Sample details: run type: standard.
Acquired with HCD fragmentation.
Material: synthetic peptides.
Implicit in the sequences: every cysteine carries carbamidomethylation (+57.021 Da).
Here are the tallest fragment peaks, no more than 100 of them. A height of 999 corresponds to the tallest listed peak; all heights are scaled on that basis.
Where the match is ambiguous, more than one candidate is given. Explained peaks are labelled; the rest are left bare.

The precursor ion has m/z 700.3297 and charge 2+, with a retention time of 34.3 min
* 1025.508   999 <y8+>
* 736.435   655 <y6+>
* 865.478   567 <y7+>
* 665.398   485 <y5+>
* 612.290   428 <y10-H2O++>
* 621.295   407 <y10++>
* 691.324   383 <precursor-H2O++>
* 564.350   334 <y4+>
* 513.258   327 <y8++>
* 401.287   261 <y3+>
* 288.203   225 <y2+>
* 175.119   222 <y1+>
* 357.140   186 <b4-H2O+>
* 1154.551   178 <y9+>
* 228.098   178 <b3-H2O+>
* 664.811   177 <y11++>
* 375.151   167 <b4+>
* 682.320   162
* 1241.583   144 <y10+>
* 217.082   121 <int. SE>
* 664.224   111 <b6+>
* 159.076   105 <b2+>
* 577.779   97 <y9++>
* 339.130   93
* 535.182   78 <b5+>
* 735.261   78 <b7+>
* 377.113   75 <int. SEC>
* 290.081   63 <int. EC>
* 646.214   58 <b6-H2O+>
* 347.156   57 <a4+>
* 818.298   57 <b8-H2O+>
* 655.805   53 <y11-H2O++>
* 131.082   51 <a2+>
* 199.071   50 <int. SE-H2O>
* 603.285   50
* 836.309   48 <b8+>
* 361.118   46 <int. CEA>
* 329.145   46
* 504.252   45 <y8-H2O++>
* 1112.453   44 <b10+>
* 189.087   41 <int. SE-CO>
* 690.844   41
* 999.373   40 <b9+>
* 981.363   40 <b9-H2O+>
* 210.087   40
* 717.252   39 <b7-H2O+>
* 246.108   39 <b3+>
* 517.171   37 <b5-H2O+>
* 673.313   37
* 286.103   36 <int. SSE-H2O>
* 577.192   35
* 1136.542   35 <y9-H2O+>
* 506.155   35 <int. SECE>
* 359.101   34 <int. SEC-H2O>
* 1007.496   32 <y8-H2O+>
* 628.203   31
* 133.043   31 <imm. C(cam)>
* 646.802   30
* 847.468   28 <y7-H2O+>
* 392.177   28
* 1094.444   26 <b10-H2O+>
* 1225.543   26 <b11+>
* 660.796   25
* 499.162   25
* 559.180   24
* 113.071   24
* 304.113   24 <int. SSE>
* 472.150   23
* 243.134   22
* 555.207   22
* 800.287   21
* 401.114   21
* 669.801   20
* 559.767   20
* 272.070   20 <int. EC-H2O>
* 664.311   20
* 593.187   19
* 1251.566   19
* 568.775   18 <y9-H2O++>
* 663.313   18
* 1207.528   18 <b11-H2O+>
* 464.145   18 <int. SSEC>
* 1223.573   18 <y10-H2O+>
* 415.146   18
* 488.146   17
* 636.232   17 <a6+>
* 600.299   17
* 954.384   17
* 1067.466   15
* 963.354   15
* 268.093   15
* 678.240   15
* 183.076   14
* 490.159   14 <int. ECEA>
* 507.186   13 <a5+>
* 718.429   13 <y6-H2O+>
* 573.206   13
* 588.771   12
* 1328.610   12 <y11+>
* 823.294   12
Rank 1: ASSECEATYLLR
Match probability: 0.99
Close rivals: n/a
Modifications: only the fixed ones
Formula: C58H94N16O22S
Calculated monoisotopic mass: 1398.6449 Da
Precursor error: -0.1 ppm
Intensity explained: 88%
Bond coverage: 11 of 11
Precursor neutral mass: 1398.645 Da
Residues whose order the peaks leave open: none